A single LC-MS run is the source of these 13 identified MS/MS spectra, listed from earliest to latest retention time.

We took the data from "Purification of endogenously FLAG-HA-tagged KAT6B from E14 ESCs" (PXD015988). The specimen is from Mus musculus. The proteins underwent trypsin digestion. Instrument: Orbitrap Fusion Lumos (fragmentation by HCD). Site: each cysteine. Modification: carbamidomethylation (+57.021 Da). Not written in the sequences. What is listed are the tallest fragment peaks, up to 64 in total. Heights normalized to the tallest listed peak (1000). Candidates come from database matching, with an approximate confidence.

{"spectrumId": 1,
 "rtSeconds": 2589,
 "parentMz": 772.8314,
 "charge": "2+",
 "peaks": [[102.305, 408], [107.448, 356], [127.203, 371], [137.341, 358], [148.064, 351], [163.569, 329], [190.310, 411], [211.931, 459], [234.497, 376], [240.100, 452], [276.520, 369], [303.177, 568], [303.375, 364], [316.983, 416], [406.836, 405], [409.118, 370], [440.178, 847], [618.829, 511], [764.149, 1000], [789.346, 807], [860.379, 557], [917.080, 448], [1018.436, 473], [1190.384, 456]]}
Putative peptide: [-17.0265]-QAEQSSAAGQDGEAGR, highly likely
Mass error: -1.1 ppm
From protein: RNA-binding protein PNO1 (Pno1, Q9CPS7)
Position in protein: 27-42
Protein's organism: Mus musculus
Measured neutral mass: 1543.648 Da
Order taken from the database: Q1-Q4, S6-A7, G9-E13, A14-R16
Ions assigned: 440.18: b(4) | 789.35: y(8) | 303.18: y(3) | 860.38: y(9) | 1018.44: y(11)

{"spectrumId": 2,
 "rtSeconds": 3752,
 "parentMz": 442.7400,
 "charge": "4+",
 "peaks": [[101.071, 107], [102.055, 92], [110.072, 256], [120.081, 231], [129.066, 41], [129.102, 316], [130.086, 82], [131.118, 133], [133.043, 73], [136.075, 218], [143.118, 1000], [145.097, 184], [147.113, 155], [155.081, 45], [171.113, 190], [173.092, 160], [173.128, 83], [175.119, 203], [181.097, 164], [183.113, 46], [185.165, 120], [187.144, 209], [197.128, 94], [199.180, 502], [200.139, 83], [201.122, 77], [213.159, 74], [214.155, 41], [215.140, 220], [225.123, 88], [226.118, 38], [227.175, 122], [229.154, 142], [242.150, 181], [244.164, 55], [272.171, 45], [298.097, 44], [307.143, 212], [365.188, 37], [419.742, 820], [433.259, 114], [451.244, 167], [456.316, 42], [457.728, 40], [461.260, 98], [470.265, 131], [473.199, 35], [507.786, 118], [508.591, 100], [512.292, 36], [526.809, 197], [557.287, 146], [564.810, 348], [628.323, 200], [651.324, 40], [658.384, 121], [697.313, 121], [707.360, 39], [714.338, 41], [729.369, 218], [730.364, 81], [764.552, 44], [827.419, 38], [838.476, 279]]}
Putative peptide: ILQINKDDVTALHCK, almost certain
Mass error: -2.3 ppm
From protein: Signal recognition particle subunit SRP72 (Srp72, F8VQC1)
Position in protein: 37-51
Protein's organism: Mus musculus
Measured neutral mass: 1766.931 Da
Order taken from the database: I4-V9, L12-H13
Ions assigned: 199.18: a(2) | 129.10: y(1)-H2O | 110.07: H immonium | 729.37: y(6) | 307.14: y(2) | 628.32: y(5) | 147.11: y(1) | 557.29: y(4) | 227.18: b(2) | 101.07: Q immonium | 130.09: y(1)-NH3 | 133.04: C(cam) immonium | 707.36: y(12)^2+ | 365.19: y(6)^2+ | 473.20: int NKDD

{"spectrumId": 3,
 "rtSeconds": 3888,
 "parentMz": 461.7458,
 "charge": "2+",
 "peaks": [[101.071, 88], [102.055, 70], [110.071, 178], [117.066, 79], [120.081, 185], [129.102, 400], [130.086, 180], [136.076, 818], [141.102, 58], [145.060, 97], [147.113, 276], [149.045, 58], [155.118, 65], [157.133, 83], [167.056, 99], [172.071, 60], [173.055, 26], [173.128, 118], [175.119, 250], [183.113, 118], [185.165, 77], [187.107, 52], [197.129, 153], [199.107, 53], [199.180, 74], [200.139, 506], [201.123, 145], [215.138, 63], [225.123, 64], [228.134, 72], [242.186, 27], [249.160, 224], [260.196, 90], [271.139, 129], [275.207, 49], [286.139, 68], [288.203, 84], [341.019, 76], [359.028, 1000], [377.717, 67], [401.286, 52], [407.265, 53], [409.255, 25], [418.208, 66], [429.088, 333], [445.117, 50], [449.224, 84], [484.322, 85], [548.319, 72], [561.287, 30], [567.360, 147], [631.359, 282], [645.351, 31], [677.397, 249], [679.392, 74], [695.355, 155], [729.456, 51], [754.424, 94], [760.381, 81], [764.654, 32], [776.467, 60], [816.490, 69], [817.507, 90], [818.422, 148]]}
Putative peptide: NIM[+15.9949]M[+15.9949]LLR, highly likely
Mass error: -0.6 ppm
From protein: Lymphocyte-specific helicase (Hells, Q60848)
Position in protein: 545-551
Protein's organism: Mus musculus
Measured neutral mass: 921.477 Da
Order taken from the database: N1-I2
Ions assigned: 200.14: a(2) | 631.36: y(5)-CH4SO | 175.12: y(1) | 695.36: y(5) | 484.32: y(4)-CH4SO | 288.20: y(2) | 548.32: y(4) | 228.13: b(2) | 401.29: y(3)

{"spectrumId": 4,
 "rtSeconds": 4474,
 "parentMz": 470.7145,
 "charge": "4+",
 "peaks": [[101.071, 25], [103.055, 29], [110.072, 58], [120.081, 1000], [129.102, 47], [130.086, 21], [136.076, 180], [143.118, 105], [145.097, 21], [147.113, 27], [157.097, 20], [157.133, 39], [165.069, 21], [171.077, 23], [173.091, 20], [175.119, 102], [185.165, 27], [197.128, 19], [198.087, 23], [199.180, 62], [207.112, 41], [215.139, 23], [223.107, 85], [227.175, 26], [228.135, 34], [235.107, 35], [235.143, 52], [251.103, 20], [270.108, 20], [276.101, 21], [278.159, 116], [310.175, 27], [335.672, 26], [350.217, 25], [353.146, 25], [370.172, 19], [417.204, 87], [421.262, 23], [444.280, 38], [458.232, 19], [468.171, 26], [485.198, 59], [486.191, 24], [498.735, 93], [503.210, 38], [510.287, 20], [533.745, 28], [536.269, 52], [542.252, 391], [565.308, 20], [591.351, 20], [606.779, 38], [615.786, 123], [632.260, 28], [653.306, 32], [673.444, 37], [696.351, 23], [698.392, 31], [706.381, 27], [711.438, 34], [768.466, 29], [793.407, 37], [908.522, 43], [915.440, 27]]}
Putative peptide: QSATDFFSYYDSHRR, almost certain
Mass error: +0.2 ppm
From protein: MKIAA0225 protein (Nup205, Q6ZQG1)
Position in protein: 1881-1895
Protein's organism: Mus musculus
Measured neutral mass: 1878.829 Da
Order taken from the database: Q1-D5, S12-R14
Ions assigned: 120.08: F immonium | 542.25: y(8)^2+ | 136.08: Y immonium | 615.79: y(9)^2+ | 278.16: y(4)^2+ | 175.12: y(1) | 498.74: y(7)^2+ | 417.20: y(6)^2+ | 223.11: int SY-CO | 485.20: b(5)-H2O | 110.07: H immonium | 207.11: int FS-CO | 503.21: b(5) | 606.78: y(9)-H2O^2+ | 235.11: int FS | 653.31: y(5)-NH3 | 335.67: y(5)^2+ | 101.07: a(1) | 198.09: b(2)-H2O | 145.10: int AT-CO | 270.11: b(3)-NH3 | 173.09: int AT | 251.10: int SY | 370.17: b(4)-H2O

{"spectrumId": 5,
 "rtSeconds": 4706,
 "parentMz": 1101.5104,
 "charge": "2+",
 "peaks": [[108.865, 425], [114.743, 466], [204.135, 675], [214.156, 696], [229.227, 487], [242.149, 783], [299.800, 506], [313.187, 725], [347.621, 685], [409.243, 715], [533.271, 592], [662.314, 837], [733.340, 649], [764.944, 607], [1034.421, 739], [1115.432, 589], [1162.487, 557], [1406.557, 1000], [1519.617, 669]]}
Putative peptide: QLALEQLDEQDGEAEQSNGK, highly likely
Mass error: -1.0 ppm
From protein: Ubiquitin carboxyl-terminal hydrolase 48 (Usp48, Q3V0C5)
Position in protein: 602-621
Protein's organism: Mus musculus
Measured neutral mass: 2201.006 Da
Order taken from the database: Q1-L2, L4-L7, D8-E9, D11-E13, Q16-N18, G19-K20
Ions assigned: 1406.56: y(13) | 662.31: y(6) | 242.15: b(2) | 1034.42: y(10) | 313.19: b(3) | 409.24: b(4)-NH3 | 214.16: a(2) | 204.14: y(2) | 733.34: y(7) | 533.27: y(5) | 1162.49: y(11)

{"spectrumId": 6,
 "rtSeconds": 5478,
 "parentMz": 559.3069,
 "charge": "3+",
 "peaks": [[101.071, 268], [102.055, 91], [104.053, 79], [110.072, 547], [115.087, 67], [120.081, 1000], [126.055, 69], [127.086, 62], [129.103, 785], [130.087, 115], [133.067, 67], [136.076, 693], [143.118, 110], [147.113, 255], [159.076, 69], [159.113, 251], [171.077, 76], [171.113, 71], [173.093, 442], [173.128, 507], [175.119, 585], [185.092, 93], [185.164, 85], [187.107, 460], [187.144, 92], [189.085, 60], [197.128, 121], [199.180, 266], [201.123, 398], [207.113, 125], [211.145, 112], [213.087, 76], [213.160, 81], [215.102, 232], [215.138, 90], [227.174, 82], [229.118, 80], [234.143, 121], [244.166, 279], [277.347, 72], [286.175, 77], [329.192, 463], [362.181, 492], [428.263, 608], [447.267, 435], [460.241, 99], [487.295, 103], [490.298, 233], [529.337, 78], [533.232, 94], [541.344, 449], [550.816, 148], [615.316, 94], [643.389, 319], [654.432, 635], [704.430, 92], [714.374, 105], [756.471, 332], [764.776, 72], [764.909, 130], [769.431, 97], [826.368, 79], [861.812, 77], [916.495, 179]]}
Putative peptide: TAIYGESNSVLIVGPR, highly likely
Mass error: +2.9 ppm
Measured neutral mass: 1674.899 Da
Order taken from the database: T1-A2, Y4-V10, G14-P15
Ions assigned: 136.08: Y immonium | 654.43: y(6) | 428.26: y(4) | 175.12: y(1) | 329.19: y(3) | 541.34: y(5) | 173.09: b(2) | 102.06: E immonium | 286.18: b(3)

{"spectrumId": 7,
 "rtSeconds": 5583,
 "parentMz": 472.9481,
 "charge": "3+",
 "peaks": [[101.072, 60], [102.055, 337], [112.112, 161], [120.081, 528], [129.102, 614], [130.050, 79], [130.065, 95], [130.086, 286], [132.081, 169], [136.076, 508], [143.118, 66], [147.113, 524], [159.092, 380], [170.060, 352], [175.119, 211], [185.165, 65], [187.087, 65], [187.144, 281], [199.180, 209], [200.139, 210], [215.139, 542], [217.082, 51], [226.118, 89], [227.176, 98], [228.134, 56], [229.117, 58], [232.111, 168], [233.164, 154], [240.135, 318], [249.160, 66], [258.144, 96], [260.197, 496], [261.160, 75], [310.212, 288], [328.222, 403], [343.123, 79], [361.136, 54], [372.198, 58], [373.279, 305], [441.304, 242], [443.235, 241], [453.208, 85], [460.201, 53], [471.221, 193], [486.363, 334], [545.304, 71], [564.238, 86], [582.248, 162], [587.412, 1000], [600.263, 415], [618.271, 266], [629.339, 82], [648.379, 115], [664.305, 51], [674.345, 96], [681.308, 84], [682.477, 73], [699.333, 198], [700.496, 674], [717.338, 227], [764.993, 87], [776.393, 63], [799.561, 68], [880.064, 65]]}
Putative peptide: EKSGSEVLTLLLK, almost certain
Mass error: -0.8 ppm
From protein: Telomere-associated protein RIF1 (Rif1, Q6PR54)
Position in protein: 516-528
Protein's organism: Mus musculus
Measured neutral mass: 1415.822 Da
Order taken from the database: E1-K2, S3-E6
Ions assigned: 587.41: y(5) | 700.50: y(6) | 129.10: y(1)-H2O | 215.14: int LT | 147.11: y(1) | 260.20: y(2) | 600.26: b(6)-H2O | 328.22: int LTL | 102.06: a(1) | 486.36: y(4) | 240.14: b(2)-H2O | 373.28: y(3) | 310.21: int LTL-H2O | 130.09: y(1)-NH3 | 187.14: y(3)^2+ | 618.27: b(6) | 441.30: int LTLL | 717.34: b(7) | 199.18: int LL-CO | 699.33: b(7)-H2O | 471.22: b(5)-H2O | 227.18: int LL | 258.14: b(2) | 682.48: y(6)-H2O | 799.56: y(7) | 229.12: int EV | 361.14: int SGSE | 217.08: int SE

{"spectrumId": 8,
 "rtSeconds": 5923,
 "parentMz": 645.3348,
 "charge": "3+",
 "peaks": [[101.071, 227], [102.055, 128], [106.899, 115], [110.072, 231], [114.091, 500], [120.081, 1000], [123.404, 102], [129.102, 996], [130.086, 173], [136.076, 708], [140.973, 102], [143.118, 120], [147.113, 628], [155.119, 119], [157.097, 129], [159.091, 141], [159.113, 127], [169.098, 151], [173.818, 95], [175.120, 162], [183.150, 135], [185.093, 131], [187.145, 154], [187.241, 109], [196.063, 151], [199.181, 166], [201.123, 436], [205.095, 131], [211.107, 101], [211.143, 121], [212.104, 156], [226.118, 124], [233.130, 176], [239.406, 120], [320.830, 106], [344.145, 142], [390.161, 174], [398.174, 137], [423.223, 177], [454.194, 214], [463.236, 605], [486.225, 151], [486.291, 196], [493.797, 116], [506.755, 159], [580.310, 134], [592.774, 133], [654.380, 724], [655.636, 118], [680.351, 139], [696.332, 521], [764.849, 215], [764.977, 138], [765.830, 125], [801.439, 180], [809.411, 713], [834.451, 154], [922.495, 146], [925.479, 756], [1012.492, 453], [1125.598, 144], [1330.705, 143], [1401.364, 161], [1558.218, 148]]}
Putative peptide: KNPPSGDLLSPYELFEK, highly likely
Mass error: -0.4 ppm
From protein: BEN domain-containing protein 3 (Bend3, Q6PAL0)
Position in protein: 140-156
Protein's organism: Mus musculus
Measured neutral mass: 1932.983 Da
Order taken from the database: K1-D7, P11-L14, F15-E16
Ions assigned: 120.08: F immonium | 129.10: y(1)-H2O | 925.48: y(7) | 809.41: b(8) | 136.08: Y immonium | 147.11: y(1) | 463.24: y(7)^2+ | 696.33: b(7) | 1012.49: y(8) | 201.12: int LS | 454.19: int PPSGD | 423.22: y(3) | 130.09: y(1)-NH3 | 506.76: y(8)^2+ | 212.10: int NP | 922.50: b(9) | 1125.60: y(9) | 185.09: int PS | 157.10: int PS-CO | 102.06: E immonium | 226.12: b(2)-NH3

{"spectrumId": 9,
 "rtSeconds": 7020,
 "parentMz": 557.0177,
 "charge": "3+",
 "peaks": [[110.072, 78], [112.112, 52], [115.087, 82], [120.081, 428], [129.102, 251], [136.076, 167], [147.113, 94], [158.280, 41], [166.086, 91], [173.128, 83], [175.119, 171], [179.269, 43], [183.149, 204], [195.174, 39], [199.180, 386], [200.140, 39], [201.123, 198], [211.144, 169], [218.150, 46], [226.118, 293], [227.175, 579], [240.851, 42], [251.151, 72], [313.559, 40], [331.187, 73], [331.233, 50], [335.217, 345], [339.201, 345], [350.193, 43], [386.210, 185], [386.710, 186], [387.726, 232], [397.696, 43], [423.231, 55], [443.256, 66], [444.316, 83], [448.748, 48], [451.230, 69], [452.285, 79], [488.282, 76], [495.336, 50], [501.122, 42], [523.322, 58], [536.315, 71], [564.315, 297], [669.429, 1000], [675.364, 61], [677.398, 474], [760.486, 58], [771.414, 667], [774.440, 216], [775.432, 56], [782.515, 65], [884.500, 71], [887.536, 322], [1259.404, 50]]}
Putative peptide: LAEHLIPLLPQLLAK, almost certain
Mass error: -1.5 ppm
From protein: Cohesin subunit SA-3 (Stag3, O70576)
Position in protein: 591-605
Protein's organism: Mus musculus
Measured neutral mass: 1668.031 Da
Order taken from the database: L1-H4, P10-Q11
Ions assigned: 669.43: y(6) | 227.18: int LI | 677.40: b(6) | 199.18: int LI-CO | 339.20: b(6)^2+ | 335.22: y(6)^2+ | 887.54: b(8) | 564.32: b(5) | 226.12: b(4)^2+ | 129.10: y(1)-H2O | 387.73: b(7)^2+ | 183.15: int IP-CO | 201.12: y(2)-NH3 | 211.14: int IP | 147.11: y(1) | 444.32: y(4) | 452.29: int LLPQ | 110.07: H immonium | 251.15: int HL | 536.32: a(5) | 451.23: b(4) | 782.52: y(7) | 523.32: int PQLLA | 331.23: y(3) | 218.15: y(2) | 200.14: y(2)-H2O

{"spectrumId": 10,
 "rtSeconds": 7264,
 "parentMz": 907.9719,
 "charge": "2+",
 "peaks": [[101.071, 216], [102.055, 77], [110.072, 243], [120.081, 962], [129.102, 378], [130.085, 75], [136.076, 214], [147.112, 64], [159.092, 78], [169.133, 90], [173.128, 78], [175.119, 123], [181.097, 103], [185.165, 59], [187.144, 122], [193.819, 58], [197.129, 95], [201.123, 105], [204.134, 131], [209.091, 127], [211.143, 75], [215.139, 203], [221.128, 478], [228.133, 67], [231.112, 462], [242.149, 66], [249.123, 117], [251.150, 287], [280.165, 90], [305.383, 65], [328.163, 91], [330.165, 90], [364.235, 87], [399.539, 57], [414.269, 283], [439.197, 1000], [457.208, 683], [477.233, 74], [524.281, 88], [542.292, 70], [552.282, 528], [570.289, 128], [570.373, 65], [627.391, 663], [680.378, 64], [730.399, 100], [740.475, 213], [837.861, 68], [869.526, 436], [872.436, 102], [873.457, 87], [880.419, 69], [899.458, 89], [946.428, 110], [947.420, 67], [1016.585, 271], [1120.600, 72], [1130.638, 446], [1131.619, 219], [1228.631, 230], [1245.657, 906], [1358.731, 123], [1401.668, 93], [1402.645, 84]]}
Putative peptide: [-17.0265]-QPFTIDNFEIGRPLGK, almost certain
Mass error: -3.9 ppm
From protein: Aurora kinase B (Aurkb, O70126)
Position in protein: 75-90
Protein's organism: Mus musculus
Measured neutral mass: 1813.929 Da
Order taken from the database: Q1-P2, P13-L14
Ions assigned: 439.20: b(4)-H2O | 120.08: F immonium | 1245.66: y(11) | 457.21: b(4) | 627.39: y(6) | 552.28: b(5)-H2O | 221.13: int FT-CO | 231.11: int FT-H2O | 1130.64: y(10) | 869.53: y(8) | 129.10: y(1)-H2O | 414.27: y(4) | 1016.59: y(9) | 1228.63: y(11)-NH3 | 101.07: Q immonium | 740.48: y(7) | 215.14: int TI | 204.13: y(2) | 570.29: b(5) | 209.09: b(2) | 1358.73: y(12) | 187.14: int TI-CO | 249.12: int FT | 946.43: b(8) | 181.10: a(2) | 730.40: y(13)^2+ | 197.13: int TI-H2O | 1401.67: b(12) | 328.16: a(3) | 330.17: int TID | 899.46: parent-NH3^2+ | 102.06: E immonium | 211.14: int PL | 130.09: y(1)-NH3 | 477.23: int FTID | 542.29: a(5) | 570.37: y(5) | 147.11: y(1)

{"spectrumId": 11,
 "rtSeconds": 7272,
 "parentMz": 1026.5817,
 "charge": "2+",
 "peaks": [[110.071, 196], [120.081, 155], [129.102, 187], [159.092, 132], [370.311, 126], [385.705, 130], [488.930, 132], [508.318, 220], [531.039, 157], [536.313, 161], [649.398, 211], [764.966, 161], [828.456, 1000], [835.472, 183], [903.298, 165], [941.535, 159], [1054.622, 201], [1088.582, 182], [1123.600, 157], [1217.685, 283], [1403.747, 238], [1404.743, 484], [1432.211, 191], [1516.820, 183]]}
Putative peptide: TLAIHLWYLLPPTASISR, highly likely
Mass error: -3.9 ppm
From protein: Nuclear pore complex protein Nup98-Nup96 (Nup98, Q6PFD9)
Position in protein: 1426-1443
Protein's organism: Mus musculus
Measured neutral mass: 2051.149 Da
Order taken from the database: T1-H5, P11-R18
Ions assigned: 828.46: y(8) | 1217.69: y(11) | 1403.75: y(12) | 508.32: a(5) | 649.40: b(6) | 1054.62: y(10) | 110.07: H immonium | 1516.82: y(13) | 835.47: b(7) | 536.31: b(5) | 941.54: y(9) | 159.09: W immonium

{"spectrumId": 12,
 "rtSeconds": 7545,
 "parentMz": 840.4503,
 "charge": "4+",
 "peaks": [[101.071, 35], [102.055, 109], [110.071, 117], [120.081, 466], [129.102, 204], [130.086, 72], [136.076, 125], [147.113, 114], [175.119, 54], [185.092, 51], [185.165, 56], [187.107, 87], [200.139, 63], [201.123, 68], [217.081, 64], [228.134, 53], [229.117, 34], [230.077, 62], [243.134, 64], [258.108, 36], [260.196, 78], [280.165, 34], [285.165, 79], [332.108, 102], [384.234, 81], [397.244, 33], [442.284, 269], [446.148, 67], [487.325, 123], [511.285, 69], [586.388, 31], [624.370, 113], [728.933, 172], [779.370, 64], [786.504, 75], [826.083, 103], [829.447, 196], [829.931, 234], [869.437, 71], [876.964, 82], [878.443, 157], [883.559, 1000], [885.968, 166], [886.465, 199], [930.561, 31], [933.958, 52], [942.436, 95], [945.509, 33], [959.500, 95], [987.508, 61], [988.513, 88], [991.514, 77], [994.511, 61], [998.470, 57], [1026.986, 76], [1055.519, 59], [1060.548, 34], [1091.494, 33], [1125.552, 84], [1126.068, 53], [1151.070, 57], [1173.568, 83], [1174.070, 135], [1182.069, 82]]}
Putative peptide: QRVPTKLESLM[+15.9949]GSVDLFSEDNIPSLVNILK, highly likely
Mass error: -4.0 ppm
From protein: Myb-binding protein 1A (Mybbp1a, Q7TPV4)
Position in protein: 221-250
Protein's organism: Mus musculus
Measured neutral mass: 3357.772 Da
Order taken from the database: Q1-R2, P4-L16, S18-N21, S24-L25, N27-I28
Ions assigned: 883.56: y(8) | 120.08: F immonium | 442.28: y(8)^2+ | 129.10: y(1)-H2O | 886.47: b(16)^2+ isotope | 885.97: b(16)^2+ | 1174.07: b(21)-NH3^2+ isotope | 487.33: y(4) | 147.11: y(1) | 624.37: int PSLVNI | 102.06: E immonium | 826.08: b(22)^3+ | 332.11: int SED | 959.50: b(17)^2+ | 187.11: int SV | 1173.57: b(21)-NH3^2+ | 876.96: b(16)-H2O^2+ | 1182.07: b(21)^2+ | 384.23: b(3) | 285.17: b(2) | 260.20: y(2) | 786.50: y(7) | 130.09: y(1)-NH3 | 511.29: b(9)-H2O^2+ | 201.12: int SL | 446.15: int SEDN | 217.08: int ES | 243.13: int LE | 200.14: int NI-CO | 230.08: int DN | 994.51: b(18)-NH3^2+ | 228.13: int NI | 185.09: int PS | 101.07: a(1) | 229.12: int DL | 397.24: int PSLV | 586.39: y(5)

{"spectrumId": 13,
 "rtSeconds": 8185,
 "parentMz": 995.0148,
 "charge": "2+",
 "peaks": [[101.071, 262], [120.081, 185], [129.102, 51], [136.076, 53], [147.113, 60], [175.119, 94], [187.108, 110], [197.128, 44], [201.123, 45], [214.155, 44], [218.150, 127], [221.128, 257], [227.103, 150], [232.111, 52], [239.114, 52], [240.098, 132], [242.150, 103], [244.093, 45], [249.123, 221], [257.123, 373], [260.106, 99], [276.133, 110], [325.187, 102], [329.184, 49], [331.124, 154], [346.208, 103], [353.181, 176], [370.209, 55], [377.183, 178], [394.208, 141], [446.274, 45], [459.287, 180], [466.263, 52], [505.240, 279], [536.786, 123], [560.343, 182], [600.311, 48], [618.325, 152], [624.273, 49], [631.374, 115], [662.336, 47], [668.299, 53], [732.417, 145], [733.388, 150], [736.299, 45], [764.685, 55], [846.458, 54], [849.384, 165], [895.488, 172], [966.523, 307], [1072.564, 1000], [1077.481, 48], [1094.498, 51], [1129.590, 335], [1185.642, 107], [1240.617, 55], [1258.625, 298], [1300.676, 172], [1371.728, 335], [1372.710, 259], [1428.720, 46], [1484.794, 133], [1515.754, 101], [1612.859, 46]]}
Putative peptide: TFQQILEYAYTATLQAK, almost certain
Mass error: -5.2 ppm
From protein: Zinc finger and BTB domain containing 16 (Zbtb16, Q3UQ17)
Position in protein: 79-95
Protein's organism: Mus musculus
Measured neutral mass: 1988.015 Da
Order taken from the database: T1-F2
Ions assigned: 257.12: int QQ | 1129.59: y(10) | 1371.73: y(12) | 966.52: y(9) | 1258.63: y(11) | 505.24: b(4) | 101.07: Q immonium | 221.13: a(2) | 249.12: b(2) | 120.08: F immonium | 560.34: y(5) | 459.29: y(4) | 377.18: b(3) | 895.49: y(8) | 618.33: b(5) | 732.42: y(7) | 1484.79: y(13) | 218.15: y(2) | 631.37: y(6) | 276.13: int FQ | 346.21: y(3) | 242.15: int QI | 147.11: y(1) | 370.21: int QQI | 1240.62: y(11)-H2O | 136.08: Y immonium | 129.10: y(1)-H2O | 329.18: y(3)-NH3 | 600.31: b(5)-H2O | 1612.86: y(14) | 201.12: y(2)-NH3 | 214.16: int QI-CO